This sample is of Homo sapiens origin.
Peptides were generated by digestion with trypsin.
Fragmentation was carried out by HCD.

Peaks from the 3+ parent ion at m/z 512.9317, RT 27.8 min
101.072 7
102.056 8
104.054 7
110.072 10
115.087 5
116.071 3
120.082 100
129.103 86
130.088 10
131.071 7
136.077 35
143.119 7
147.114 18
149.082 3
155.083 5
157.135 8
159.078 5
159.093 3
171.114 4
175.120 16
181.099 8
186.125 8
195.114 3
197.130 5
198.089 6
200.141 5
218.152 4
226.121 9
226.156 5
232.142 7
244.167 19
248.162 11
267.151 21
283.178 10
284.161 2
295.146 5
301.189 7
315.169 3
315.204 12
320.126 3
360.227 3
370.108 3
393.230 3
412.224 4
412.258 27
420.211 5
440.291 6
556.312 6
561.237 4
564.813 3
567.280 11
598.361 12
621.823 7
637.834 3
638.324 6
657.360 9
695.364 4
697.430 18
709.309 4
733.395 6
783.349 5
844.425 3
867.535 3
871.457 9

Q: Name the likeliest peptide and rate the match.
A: {"FFDGAKDVTGSPPAK": "99%"}

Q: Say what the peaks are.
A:
ion	m/z
y1+	147.11
y2+	218.15
y3+	315.20
y4+	412.26
y6+	556.31
y7+	657.36
y9+	871.46
y13++	621.82
y14++	695.36
b2+	295.15
y1-H2O+	129.10
y1-NH3+	130.09
y2-H2O+	200.14
a2+	267.15
internal-AKD	315.17
internal-FDG	320.13
immonium F	120.08

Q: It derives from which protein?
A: Zinc finger protein 217 (ZNF217, O75362), residues 560 to 574.